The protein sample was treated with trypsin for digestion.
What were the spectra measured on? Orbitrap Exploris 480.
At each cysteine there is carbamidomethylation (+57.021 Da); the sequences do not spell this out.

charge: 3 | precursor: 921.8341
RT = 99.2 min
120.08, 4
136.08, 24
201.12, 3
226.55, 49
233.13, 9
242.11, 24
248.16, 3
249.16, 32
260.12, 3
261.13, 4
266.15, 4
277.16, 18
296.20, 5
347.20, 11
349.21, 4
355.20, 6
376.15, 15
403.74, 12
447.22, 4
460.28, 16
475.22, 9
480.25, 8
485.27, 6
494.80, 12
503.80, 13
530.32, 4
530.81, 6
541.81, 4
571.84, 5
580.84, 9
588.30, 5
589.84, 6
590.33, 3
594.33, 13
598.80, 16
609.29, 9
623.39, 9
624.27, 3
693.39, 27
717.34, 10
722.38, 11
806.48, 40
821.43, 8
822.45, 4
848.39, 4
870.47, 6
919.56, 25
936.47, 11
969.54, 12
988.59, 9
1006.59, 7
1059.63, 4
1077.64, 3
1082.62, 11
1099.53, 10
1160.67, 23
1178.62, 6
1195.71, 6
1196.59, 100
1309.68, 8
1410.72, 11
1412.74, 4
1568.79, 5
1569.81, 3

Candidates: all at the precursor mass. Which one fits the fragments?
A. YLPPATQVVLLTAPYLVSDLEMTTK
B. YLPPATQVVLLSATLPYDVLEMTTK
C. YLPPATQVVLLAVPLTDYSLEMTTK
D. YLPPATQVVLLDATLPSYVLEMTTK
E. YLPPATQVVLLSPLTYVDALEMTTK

Best fit: B
Compare the matched b and y ions: 11 for A, 18 for B, 11 for C, 12 for D and 11 for E.

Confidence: 99%
Annotated peaks: 136.08: immonium Y, 201.12: int. LS, 233.13: int. PY-CO, 242.11: int. SAT-H2O, 248.16: y2, 249.16: a2, 260.12: int. SAT, 261.13: int. PY, 266.15: int. PPA, 277.16: b2, 349.21: y3, 376.15: int. PYD, 475.22: int. PYDV, 480.25: y4, 588.30: int. PYDVL, 594.33: int. PPATQV, 598.80: y10^2+, 609.29: y5, 717.34: int. PYDVLE, 722.38: y6, 821.43: y7, 870.47: b8, 936.47: y8, 969.54: b9, 1082.62: b10, 1099.53: y9, 1195.71: b11, 1196.59: y10, 1309.68: y11, 1410.72: y12, 1568.79: y14